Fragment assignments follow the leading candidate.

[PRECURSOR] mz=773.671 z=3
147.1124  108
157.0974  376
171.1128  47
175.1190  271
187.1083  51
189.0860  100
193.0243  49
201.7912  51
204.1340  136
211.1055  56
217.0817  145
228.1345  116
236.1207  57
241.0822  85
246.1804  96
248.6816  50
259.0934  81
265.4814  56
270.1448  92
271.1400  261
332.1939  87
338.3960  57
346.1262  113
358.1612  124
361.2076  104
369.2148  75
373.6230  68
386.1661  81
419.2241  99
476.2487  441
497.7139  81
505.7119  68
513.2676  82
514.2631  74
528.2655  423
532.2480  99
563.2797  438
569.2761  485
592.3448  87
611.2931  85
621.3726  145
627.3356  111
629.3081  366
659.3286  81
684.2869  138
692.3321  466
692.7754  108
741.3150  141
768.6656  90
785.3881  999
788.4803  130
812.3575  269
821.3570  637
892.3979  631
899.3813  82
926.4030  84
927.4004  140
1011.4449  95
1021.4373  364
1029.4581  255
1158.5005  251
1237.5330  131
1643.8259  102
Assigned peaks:
y1 147.1124
y2 204.1340
y3 332.1939
y4 419.2241
y5 476.2487
y6 563.2797
y7 692.3321
y8 821.3570
y9 892.3979
y10 1021.4373
y12 1237.5330
b1 157.0974
b2 271.1400
b9 1011.4449
y2-NH3 187.1083
b9-NH3++ 497.7139
b14-NH3++ 741.3150
int. SE-CO 189.0860
int. SE 217.0817
int. EE-H2O 241.0822
int. EE 259.0934
int. SEE 346.1262
Putative peptide: (+43.01)-LNPNKDNDGASEEAEESGSQGK (fairly confident, 85%)
Molecular formula: C90H143N29O43
Calculated mass: 2317.9895 Da
Intensity explained: 45%
From protein: protein-serine/threonine phosphatase (Ppm1b, A0A0G2K7Q5)
Position in protein: 389-410
Species: Rattus norvegicus
Observed mass: 2317.991 Da

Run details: The specimen is from Rattus norvegicus. Sample details: material: beta cell line (insulinoma cells); extract: anti-FLAG co-immunoprecipitate, on-bead tryptic digest. Digestion enzyme: trypsin. Acquisition details: instrument Q Exactive, fragmentation HCD.